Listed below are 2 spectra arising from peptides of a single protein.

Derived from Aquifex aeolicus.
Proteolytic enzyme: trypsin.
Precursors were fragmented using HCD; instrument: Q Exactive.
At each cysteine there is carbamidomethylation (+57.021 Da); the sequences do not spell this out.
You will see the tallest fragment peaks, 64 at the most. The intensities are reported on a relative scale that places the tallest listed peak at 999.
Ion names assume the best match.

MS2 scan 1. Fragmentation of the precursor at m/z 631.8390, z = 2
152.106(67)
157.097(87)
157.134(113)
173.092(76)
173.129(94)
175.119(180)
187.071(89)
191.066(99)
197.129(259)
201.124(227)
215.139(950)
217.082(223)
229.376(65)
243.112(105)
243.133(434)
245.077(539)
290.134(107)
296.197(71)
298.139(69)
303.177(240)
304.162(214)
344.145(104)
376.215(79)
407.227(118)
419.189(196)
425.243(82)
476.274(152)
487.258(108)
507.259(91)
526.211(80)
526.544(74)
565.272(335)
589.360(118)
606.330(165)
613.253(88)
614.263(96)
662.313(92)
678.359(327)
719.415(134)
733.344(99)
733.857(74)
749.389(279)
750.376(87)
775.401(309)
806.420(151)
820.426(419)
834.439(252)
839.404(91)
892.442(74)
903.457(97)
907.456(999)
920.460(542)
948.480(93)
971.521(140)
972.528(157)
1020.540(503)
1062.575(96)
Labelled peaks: a2 at 215.139, b2 at 243.133, b4-H2O at 425.243, y4 at 476.274, y5 at 589.360, y6 at 749.389, y7 at 820.426, y8 at 907.456, y9 at 1020.540
Best match: EIISACLSLEK
Confidence in the match: 0.99
Looks chimeric with: DEVNQLFDGAR (2+), giving y1 at 175.119, b2 at 245.077, y3 at 303.177, b3 at 344.145, y5 at 565.272, y6 at 678.359, y7 at 806.420, y8 at 920.460

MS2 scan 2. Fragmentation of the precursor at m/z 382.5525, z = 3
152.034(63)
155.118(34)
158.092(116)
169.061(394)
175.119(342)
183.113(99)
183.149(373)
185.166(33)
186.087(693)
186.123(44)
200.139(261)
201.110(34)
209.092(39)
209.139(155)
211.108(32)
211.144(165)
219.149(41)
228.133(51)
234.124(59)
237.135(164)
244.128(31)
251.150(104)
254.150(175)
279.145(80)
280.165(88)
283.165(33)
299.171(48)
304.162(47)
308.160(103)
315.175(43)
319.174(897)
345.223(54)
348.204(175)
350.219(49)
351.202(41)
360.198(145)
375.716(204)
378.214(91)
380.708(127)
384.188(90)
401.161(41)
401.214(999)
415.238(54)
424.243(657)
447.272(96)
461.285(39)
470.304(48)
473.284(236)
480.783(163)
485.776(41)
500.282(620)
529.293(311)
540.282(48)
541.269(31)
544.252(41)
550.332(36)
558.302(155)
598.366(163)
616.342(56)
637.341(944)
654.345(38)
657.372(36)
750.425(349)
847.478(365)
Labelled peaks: a2 at 158.092, b2-NH3 at 169.061, y1 at 175.119, int(LP-CO) at 183.149, b2 at 186.087, int(NL-CO) at 200.139, y3^2 at 201.110, int(HV-CO) at 209.139, int(LP) at 211.144, int(NL) at 228.133, int(HV) at 237.135, int(IH) at 251.150, y7^3 at 283.165, b3 at 299.171, y2 at 304.162, b6-NH3^2 at 315.175, y5^2 at 319.174, int(PIH) at 348.204, int(IHV) at 350.219, y6^2 at 375.716, b4-H2O at 378.214, y3-NH3 at 384.188, y3 at 401.214, y7-H2O^2 at 415.238, y7^2 at 424.243, int(PIHV) at 447.272, int(LPIH) at 461.285, y8^2 at 480.783, y4 at 500.282, y9-NH3^2 at 529.293, y5 at 637.341, y6 at 750.425, y7 at 847.478
Best match: ANLPIHVPER
Confidence in the match: 0.99

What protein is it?
Bifunctional chorismate mutase/prephenate dehydratase (pheA, O67085).

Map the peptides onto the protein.
ANLPIHVPER (39-48), EIISACLSLEK (79-89).

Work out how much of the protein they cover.
They cover 6% of the protein, 21 of its 362 residues.